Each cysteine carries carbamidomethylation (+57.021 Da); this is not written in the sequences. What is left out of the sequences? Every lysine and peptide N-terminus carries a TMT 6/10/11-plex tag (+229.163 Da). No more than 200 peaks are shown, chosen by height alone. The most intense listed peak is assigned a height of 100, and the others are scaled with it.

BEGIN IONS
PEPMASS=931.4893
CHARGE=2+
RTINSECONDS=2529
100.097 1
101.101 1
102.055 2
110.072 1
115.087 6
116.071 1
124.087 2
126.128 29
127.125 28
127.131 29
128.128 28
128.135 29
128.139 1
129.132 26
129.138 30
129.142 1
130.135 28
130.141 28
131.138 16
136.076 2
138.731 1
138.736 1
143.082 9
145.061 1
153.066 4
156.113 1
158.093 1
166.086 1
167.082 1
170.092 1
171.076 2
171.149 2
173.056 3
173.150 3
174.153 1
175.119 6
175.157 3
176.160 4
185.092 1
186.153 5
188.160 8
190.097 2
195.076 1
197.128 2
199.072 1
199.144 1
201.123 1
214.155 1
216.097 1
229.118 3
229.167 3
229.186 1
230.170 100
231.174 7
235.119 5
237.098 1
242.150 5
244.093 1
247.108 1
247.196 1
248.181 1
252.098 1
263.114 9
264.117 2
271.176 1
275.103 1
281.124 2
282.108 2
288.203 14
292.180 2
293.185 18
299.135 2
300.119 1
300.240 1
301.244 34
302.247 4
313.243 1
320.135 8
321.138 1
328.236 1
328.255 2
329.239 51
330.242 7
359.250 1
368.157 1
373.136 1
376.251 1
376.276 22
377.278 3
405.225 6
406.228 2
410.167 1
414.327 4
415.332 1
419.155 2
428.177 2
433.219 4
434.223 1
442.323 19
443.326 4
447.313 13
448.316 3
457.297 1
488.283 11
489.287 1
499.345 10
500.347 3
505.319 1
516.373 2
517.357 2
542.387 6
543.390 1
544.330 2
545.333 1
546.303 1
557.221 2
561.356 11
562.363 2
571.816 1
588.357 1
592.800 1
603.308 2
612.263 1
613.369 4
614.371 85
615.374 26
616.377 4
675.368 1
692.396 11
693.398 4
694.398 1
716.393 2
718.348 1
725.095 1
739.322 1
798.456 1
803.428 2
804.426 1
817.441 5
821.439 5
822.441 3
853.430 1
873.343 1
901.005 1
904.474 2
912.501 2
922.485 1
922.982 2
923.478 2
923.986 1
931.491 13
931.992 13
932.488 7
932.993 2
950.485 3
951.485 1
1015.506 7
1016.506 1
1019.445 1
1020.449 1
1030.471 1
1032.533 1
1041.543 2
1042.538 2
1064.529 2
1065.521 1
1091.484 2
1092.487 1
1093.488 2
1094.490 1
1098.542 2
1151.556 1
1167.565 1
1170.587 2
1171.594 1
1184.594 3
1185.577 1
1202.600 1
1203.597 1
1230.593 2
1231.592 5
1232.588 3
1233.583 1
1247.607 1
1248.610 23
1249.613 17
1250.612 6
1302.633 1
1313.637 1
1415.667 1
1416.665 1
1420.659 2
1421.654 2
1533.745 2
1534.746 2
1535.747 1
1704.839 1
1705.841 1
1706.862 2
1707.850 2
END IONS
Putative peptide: VLGN[+0.9840]PSNEEMNAK 99%
Molecular formula: C73[13C]8H134N18[15N]2O27S
Cleavages seen: 12 of 12
Taxon: Mus musculus
Neutral mass: 1860.964 Da
Order not shown by the fragments: none
Peak labels:
immonium E: 102.055
tag reporter: 126.128
tag reporter: 127.125
tag reporter: 127.131
tag reporter: 128.128
tag reporter: 128.135
tag reporter: 128.139
tag reporter: 129.132
tag reporter: 129.138
tag reporter: 129.142
tag reporter: 130.135
tag reporter: 130.141
tag reporter: 131.138
GN[+0.9840]-CO internal: 145.061
PS-H2O internal: 167.082
GN[+0.9840] internal: 173.056
PS internal: 185.092
NE-CO internal: 216.097
intact tag: 230.170
intact tag M+1: 231.174
NE internal: 244.093
PSN-H2O internal: 281.124
N[+0.9840]PS-H2O internal: 282.108
PSN internal: 299.135
N[+0.9840]PS internal: 300.119
a(1)+: 301.244
a(1)+ M+1: 302.247
b(1)+: 329.239
b(1)+ M+1: 330.242
y(1)-NH3+: 359.250
NEE internal: 373.136
y(1)+: 376.276
y(1)+ M+1: 377.278
a(2)+: 414.327
a(2)+ M+1: 415.332
PSNE internal: 428.177
b(2)+: 442.323
b(2)+ M+1: 443.326
y(2)+: 447.313
y(2)+ M+1: 448.316
b(3)+: 499.345
b(3)+ M+1: 500.347
y(3)-NH3+: 544.330
y(3)-NH3+ M+1: 545.333
PSNEE internal: 557.221
y(3)+: 561.356
y(3)+ M+1: 562.363
b(4)+: 614.371
b(4)+ M+1: 615.374
b(4)+ M+2: 616.377
y(4)-NH3+: 675.368
y(4)+: 692.396
y(4)+ M+1: 693.398
y(4)+ M+2: 694.398
b(6)+: 798.456
y(5)-H2O+: 803.428
y(5)-H2O+ M+1: 804.426
y(5)+: 821.439
y(5)+ M+1: 822.441
b(7)+: 912.501
precursor-H2O++: 922.485
precursor-NH3++: 922.982
precursor-NH3++ M+1: 923.478
precursor-NH3++ M+2: 923.986
precursor++: 931.491
precursor++ M+1: 931.992
precursor++ M+2: 932.488
precursor++ M+3: 932.993
y(6)+: 950.485
y(6)+ M+1: 951.485
b(8)+: 1041.543
b(8)+ M+1: 1042.538
y(7)+: 1064.529
y(8)+: 1151.556
b(9)+: 1170.587
b(9)+ M+1: 1171.594
y(9)-H2O+: 1230.593
y(9)-NH3+: 1231.592
y(9)-NH3+ M+1: 1232.588
y(9)-NH3+ M+2: 1233.583
y(9)+: 1248.610
y(9)+ M+1: 1249.613
y(9)+ M+2: 1250.612
b(11)+: 1415.667
b(11)+ M+1: 1416.665
y(11)+: 1420.659
y(11)+ M+1: 1421.654
y(12)+: 1533.745
y(12)+ M+1: 1534.746
y(12)+ M+2: 1535.747

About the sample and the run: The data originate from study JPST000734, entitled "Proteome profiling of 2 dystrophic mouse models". The sample was taken from Mus musculus. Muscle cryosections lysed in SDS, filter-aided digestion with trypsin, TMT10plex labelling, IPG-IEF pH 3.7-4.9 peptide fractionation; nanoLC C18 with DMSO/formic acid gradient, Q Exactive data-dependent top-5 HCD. Sample conditions: strain: C57BL/6 background; material: tibialis anterior muscle; health: mixed: healthy and Duchenne muscular dystrophy models; time: 16 weeks of age; multiplexed genotypes: wild type, mdx, mdx52 (3 mice each); fraction: IEF fraction 23. Protein cleavage by trypsin. Instrument: Q Exactive, HCD.